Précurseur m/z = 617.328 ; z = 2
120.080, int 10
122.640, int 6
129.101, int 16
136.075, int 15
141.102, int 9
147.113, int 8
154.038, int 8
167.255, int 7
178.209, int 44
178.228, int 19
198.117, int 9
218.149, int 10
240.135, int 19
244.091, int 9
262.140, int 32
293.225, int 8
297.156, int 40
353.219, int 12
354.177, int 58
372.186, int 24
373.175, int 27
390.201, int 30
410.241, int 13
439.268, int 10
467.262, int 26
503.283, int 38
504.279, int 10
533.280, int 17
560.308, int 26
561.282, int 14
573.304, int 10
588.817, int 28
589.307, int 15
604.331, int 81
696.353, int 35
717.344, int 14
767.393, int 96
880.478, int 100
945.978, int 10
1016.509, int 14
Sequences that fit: {"[Gln->pyro-Glu]-QK[GG]LYTLQDK": "99%"}
Theoretical neutral mass: 1232.6401 Da
Explained intensity: 58%
Cleavages seen: 7 of 8
Source protein: Fatty acid synthase (FASN, P49327)
Precursor neutral mass: 1232.641 Da
Fragment matches:
129.101 y1-18
136.075 imm(Y)
147.113 y1
244.091 int(QD)
262.140 y2
354.177 b2
372.186 y3-18
373.175 y3-17
390.201 y3
439.268 a3
467.262 b3
503.283 y4
604.331 y5
767.393 y6
880.478 y7

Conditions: organism=Homo sapiens. Sample conditions: strain: HEK293T; material: cells; genotype: mysterin RZ finger mutant (H4509A) overexpression; extract: K-ε-GG ubiquitin remnant peptide enrichment. Enzymatic digestion was performed using trypsin. Recorded with HCD fragmentation (instrument: Orbitrap Fusion Lumos).